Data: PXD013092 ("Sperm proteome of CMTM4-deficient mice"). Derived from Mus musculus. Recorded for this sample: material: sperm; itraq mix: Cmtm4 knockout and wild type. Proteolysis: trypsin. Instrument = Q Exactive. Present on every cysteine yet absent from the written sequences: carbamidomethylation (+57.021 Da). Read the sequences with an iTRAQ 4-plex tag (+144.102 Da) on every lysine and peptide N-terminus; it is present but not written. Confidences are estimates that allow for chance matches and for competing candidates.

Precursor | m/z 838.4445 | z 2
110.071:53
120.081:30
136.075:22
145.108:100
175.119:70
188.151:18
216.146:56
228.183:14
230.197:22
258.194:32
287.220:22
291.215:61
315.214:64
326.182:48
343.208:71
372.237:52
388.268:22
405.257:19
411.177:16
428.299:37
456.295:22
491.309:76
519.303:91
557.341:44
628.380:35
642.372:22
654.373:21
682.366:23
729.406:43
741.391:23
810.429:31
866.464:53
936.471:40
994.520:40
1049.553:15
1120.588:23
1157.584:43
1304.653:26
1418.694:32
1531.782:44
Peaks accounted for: 175.119 = y1+; 343.208 = y3+; 456.295 = y4+; 642.372 = y5+; 729.406 = y6+; 866.464 = y7+; 994.520 = y8+; 1157.584 = y9+; 1304.653 = y10+; 1418.694 = y11+; 258.194 = b1+; 372.237 = b2+; 519.303 = b3+; 682.366 = b4+; 810.429 = b5+; 326.182 = y3-NH3+; 230.197 = a1+; 491.309 = a3+; 654.373 = a4+; 411.177 = internal HSW; 110.071 = immonium H; 120.081 = immonium F; 136.075 = immonium Y; 145.108 = cleaved tag
Proposed peptide: LNFYQHSWLPAR (firm)
Theoretical neutral mass: 1674.8752 Da | Precursor error: -0.5 ppm | Protein match: MYG1 exonuclease (Myg1, Q9JK81) | Precursor neutral mass: 1674.874 Da | Order not fixed by the main ion series: P10-A11